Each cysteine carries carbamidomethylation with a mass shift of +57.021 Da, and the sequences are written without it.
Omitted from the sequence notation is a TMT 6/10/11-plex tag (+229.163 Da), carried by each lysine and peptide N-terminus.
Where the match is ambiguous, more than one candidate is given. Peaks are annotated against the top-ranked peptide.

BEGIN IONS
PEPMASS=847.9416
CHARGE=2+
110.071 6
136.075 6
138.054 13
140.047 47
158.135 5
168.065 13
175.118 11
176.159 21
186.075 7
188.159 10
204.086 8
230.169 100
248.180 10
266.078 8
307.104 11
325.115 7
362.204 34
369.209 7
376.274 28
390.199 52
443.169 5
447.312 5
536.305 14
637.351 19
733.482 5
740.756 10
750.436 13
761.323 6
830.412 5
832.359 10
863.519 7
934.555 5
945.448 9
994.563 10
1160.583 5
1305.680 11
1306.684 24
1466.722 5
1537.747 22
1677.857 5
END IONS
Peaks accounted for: y1 +K = 376.274, y2 +C = 536.305, y3 +T = 637.351, y4 +L = 750.436, y5 +L = 863.519, y6 +A = 934.555, y9 +PCN = 1305.680, b1 +C = 390.199, b4 +PCN = 761.323, b5 +A = 832.359, b6 +L = 945.448, a1 = 362.204, internal PCNA = 443.169, cleaved tag = 230.169
Candidates, best first:
- CPCNALLTCK [confident, 99%]
Modified residues: only the fixed ones | Calculated mass: 1693.8719 Da | Precursor mass error: -1.9 ppm | Explained intensity: 52% | Cleavages seen: 7 of 9 | Source protein: Phosphatidylinositol-4,5-bisphosphate 4-phosphatase (NEMVEDRAFT_v1g81517, A7RHB1) | Residues: 62-71 | Organism: Nematostella vectensis | Order not shown by the fragments: P2-N4

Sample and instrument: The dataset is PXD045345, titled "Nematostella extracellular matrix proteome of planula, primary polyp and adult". Biological source: Nematostella vectensis. Recorded for this sample: material: decellularized mesoglea (extracellular matrix). The protease here was trypsin. MS/MS acquired on Q Exactive.